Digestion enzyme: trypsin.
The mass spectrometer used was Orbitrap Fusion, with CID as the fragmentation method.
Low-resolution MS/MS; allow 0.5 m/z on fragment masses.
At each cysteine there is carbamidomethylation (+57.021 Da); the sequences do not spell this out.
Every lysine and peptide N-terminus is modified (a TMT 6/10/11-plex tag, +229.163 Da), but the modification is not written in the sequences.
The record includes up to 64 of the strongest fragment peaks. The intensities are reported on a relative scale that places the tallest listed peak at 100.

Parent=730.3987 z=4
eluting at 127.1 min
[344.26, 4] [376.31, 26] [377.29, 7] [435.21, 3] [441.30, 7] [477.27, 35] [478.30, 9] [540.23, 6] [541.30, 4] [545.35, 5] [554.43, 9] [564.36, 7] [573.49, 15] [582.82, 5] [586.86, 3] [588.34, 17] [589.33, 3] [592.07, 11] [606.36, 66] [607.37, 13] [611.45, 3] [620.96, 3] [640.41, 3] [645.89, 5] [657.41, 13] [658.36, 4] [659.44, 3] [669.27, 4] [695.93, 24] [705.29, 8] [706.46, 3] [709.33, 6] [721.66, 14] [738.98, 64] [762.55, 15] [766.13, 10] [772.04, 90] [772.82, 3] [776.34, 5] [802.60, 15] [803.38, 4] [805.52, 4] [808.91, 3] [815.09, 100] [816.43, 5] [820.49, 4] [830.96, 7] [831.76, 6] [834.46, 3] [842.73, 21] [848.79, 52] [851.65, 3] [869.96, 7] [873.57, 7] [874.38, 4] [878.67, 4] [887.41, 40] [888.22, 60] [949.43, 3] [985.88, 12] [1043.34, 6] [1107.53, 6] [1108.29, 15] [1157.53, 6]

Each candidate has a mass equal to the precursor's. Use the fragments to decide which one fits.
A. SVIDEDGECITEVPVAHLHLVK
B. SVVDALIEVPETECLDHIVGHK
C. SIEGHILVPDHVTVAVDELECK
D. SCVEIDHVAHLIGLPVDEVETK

Option D. b and y ions with a match: 8 for A, 4 for B, 8 for C and 24 for D.

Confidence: firm
Matched peaks:
y1	376.31
y1 isotope	377.29
y2	477.27
y2 isotope	478.30
b13+++ or y13-H2O+++	554.43
y8++	573.49
y3-H2O	588.34
b14+++	592.07
y3	606.36
y3 isotope	607.37
b17+++	695.93
b4	705.29
b4 isotope	706.46
y18+++ or b18+++	738.98
y12-H2O++	762.55
b12++	802.60
y20+++ or b20+++	815.09
y5-H2O	816.43
y5	834.46
b21+++	848.79
b14++	887.41
y6	949.43
b16++	985.88